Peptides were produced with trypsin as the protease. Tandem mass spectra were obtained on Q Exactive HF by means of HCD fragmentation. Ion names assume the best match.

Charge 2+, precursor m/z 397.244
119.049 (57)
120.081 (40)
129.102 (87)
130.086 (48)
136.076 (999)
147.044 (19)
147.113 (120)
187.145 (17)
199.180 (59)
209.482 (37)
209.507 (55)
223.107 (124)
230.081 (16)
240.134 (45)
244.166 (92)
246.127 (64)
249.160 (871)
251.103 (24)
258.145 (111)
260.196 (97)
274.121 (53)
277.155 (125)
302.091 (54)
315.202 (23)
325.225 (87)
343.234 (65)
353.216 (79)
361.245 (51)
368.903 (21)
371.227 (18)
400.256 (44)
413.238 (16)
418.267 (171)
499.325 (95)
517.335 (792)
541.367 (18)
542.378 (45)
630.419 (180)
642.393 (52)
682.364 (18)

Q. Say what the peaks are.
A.
136.076 → Imm-Y
249.160 → a2
517.335 → y5
630.419 → y6
418.267 → y4
277.155 → b2
147.113 → y1
258.145 → int VGT
260.196 → y2
499.325 → y5-H2O
129.102 → y1-H2O
343.234 → y3-H2O
361.245 → y3
130.086 → y1-NH3
240.134 → int VGT-H2O
400.256 → y4-H2O
371.227 → int IVGT

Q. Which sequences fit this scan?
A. YIVGTIK
Match confidence: secure

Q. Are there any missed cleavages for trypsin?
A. Count: 0.

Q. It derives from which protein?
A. GNAT family N-acetyltransferase (BSQ49_05535, A0A3S6QP07, Liquorilactobacillus hordei), residues 15 to 21.